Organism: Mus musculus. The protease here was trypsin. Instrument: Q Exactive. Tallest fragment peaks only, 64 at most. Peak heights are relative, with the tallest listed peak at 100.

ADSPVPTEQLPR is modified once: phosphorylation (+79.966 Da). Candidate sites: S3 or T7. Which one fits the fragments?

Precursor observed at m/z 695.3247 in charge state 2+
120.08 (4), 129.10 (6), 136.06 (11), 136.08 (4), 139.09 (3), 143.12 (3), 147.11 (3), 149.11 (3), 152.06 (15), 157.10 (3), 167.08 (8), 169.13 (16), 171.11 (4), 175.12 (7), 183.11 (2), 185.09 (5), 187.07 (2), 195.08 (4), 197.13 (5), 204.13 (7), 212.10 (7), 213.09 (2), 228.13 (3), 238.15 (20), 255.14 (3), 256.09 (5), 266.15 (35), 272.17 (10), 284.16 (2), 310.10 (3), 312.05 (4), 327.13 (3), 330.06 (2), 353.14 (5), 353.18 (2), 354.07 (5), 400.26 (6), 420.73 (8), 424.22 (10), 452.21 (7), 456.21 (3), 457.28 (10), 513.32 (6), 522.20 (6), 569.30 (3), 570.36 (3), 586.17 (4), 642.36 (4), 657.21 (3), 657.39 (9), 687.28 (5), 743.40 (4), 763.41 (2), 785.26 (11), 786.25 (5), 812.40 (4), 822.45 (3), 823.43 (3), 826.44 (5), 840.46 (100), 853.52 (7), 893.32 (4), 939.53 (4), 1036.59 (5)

Checked against y7++ at 420.73, y7 at 840.46 and y9 at 1036.59: S3 fits, no fit for T7. Answer: S3 (ADS(+79.97)PVPTEQLPR).

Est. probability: 99%
Marked peaks:
175.12,y1
272.17,y2
513.32,y4
642.36,y5
743.40,y6
840.46,y7
420.73,y7++
939.53,y8
1036.59,y9
187.07,b2
354.07,b3
255.14,y2-NH3
822.45,y7-H2O
823.43,y7-NH3
256.09,b3-H3PO4
353.14,b4-H3PO4
452.21,b5-H3PO4
456.21,int. PTEQ
569.30,int. PTEQL